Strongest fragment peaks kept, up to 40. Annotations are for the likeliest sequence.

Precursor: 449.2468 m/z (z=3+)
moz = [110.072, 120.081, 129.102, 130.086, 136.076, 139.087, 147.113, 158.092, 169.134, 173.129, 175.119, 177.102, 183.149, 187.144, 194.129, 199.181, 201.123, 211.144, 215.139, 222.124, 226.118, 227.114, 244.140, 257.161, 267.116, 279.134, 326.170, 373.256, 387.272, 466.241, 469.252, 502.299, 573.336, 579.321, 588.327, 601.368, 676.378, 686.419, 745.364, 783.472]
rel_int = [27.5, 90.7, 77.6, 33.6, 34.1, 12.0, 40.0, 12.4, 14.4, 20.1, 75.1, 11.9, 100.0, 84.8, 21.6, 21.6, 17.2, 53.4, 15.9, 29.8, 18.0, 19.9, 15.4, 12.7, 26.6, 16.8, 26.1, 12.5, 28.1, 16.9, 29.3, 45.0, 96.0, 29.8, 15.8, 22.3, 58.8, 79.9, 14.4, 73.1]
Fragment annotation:
- imm(F), 120.081
- y(1), 175.119
- y(4), 502.299
- b(4), 469.252
- y(3), 387.272
- y(5), 601.368
- b(2)-NH3, 227.114
- b(2), 244.140
- b(6), 745.364
- y(2)-NH3, 257.161
- y(1)-NH3, 158.092
Best candidate: SRPQFEVDLVR
Posterior probability: 99%
Monoisotopic mass: 1344.7150 Da
Explained intensity: 25%
Cleavages seen: 6 of 10
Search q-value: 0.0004
Precursor neutral mass: 1344.719 Da

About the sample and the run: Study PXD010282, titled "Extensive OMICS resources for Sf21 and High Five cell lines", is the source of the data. The study's record names Spodoptera frugiperda and Trichoplusia ni. The sample: strain: Sf21; material: cells; extract: tryptic peptides, high pH reversed-phase prefractionated; method: MaxQuant Andromeda peak list, HCD FTMS. The protease here was trypsin. Charge deconvolution was applied to those fragments whose charge was readable.